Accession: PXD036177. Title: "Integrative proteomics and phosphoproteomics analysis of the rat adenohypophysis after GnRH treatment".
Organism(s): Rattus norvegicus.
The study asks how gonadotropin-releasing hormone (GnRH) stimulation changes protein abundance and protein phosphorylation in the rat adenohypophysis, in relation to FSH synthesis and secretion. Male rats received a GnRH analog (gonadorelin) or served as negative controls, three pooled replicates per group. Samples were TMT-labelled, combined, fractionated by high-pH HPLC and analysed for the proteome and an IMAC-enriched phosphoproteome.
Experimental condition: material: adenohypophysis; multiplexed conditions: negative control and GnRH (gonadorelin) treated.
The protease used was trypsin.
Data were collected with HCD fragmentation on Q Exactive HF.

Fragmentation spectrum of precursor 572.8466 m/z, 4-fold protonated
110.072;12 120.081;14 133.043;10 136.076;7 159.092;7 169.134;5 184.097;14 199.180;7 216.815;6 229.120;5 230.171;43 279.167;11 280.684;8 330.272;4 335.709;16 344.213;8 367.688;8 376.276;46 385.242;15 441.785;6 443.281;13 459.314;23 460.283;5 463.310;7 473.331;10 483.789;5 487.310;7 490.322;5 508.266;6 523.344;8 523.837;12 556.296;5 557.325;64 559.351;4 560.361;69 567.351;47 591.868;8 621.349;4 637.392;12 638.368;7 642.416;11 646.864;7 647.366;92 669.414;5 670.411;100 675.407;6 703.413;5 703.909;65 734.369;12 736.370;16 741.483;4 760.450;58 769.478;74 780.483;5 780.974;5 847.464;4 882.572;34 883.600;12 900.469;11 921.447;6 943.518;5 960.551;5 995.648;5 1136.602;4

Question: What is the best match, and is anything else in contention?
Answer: [+229.1629]-NVNLVLLC[+57.0215]SEK[+229.1629]PSK[+229.1629]
Confidence in the match: very high

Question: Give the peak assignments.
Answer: 670.411 is b4, 647.366 is y7^2, 769.478 is b5, 560.361 is y3, 703.909 is y8^2, 557.325 is b3, 760.450 is y9^2, 567.351 is y6^2, 376.276 is y1, 230.171 is tag ion, 459.314 is y4^2, 443.281 is b2, 734.369 is internal-C[+57.0215]SEK[+229.1629], 523.837 is y5^2, 642.416 is a4, 133.043 is imm C(cam), 344.213 is b1, 280.684 is y3^2, 487.310 is internal-EK[+229.1629], 463.310 is y2, 638.368 is y7-18^2, 995.648 is b7, 741.483 is a5

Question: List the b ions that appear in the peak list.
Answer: b1, b2, b3, b4, b5 and b7.

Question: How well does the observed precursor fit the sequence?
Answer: Error +1.3 ppm vs. calculated m/z 572.8458.